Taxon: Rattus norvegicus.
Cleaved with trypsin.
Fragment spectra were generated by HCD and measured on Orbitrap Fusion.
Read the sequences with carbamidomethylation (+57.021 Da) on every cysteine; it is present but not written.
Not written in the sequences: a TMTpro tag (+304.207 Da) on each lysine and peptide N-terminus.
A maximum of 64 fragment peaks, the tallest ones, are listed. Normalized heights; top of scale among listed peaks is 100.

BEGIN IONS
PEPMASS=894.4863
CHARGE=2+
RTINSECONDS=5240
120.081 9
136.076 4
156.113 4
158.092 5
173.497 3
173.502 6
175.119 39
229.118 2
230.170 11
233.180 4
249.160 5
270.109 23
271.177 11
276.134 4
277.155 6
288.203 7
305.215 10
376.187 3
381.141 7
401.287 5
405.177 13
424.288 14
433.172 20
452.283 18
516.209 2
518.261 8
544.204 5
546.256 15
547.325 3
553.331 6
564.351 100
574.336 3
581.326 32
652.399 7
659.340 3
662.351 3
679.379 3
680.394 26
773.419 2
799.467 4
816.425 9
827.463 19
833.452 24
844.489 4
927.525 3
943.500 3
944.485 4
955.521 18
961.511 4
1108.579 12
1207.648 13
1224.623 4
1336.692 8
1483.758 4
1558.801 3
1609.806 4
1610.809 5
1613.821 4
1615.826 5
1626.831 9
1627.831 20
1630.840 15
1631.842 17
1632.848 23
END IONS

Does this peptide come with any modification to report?
No, nothing to report.

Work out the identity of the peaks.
[(564.351, "y4"), (175.119, "y1"), (581.326, "b2"), (680.394, "b3"), (833.452, "y7"), (270.109, "internal PGD"), (433.172, "internal PGDY"), (827.463, "b4"), (452.283, "b1"), (955.521, "b5"), (546.256, "internal PGDYI"), (424.288, "a1"), (1207.648, "y10"), (1108.579, "y9"), (271.177, "y2-NH3"), (305.215, "intact tag"), (120.081, "immonium F"), (816.425, "y7-NH3"), (1336.692, "y11"), (652.399, "a3"), (288.203, "y2"), (277.155, "internal YI"), (553.331, "a2"), (249.160, "internal YI-CO"), (158.092, "y1-NH3"), (401.287, "y3"), (136.076, "immonium Y"), (1224.623, "b8"), (961.511, "y8"), (799.467, "a4"), (276.134, "internal FQ"), (944.485, "y8-NH3"), (659.340, "internal PGDYII"), (927.525, "a5"), (679.379, "y5"), (662.351, "y5-NH3"), (376.187, "internal EVF"), (547.325, "y4-NH3"), (943.500, "y8-H2O"), (229.118, "internal EV")]

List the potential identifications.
{"FEVFQPGDYIIR": "99%"}